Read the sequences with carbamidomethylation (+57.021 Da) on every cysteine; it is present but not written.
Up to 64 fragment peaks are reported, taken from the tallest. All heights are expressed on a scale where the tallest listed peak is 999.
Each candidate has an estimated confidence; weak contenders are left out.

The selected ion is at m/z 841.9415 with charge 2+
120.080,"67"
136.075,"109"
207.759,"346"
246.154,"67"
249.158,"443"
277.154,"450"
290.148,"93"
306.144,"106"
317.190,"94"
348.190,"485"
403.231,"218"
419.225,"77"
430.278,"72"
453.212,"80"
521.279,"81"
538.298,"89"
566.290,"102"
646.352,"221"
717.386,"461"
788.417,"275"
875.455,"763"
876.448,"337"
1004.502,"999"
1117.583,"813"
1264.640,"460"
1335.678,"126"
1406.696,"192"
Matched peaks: 1004.502 (y10), 1117.583 (y11), 875.455 (y9), 348.190 (b3), 717.386 (y7), 1264.640 (y12), 277.154 (b2), 249.158 (a2), 788.417 (y8), 646.352 (y6), 403.231 (internal-AAFL), 1406.696 (y14), 1335.678 (y13), 136.075 (Imm-Y), 306.144 (internal-YAA), 566.290 (b5), 317.190 (y3), 290.148 (internal-AAF), 538.298 (a5), 453.212 (internal-YAAF), 419.225 (b4), 430.278 (y4), 120.080 (Imm-F), 246.154 (y2)
Shortlist: {"LYAAFLESAASELAAR": "99%"}
Molecular formula: C76H119N19O24; Calculated mass: 1681.8675 Da; Precursor mass error: +0.5 ppm; Bonds covered: 12 of 15; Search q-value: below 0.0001; From protein: ATP synthase gamma chain (atpG, A0A9R0P518); Order not shown by the fragments: L1-Y2, S11-E12, A15-R16

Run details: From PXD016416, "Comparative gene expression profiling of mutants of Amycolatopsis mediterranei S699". Sample species: Amycolatopsis mediterranei S699. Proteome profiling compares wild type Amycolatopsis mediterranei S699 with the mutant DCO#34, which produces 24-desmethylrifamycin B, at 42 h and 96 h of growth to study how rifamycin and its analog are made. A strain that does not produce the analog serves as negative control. The protein sample was treated with trypsin for digestion. Data were collected on Q Exactive.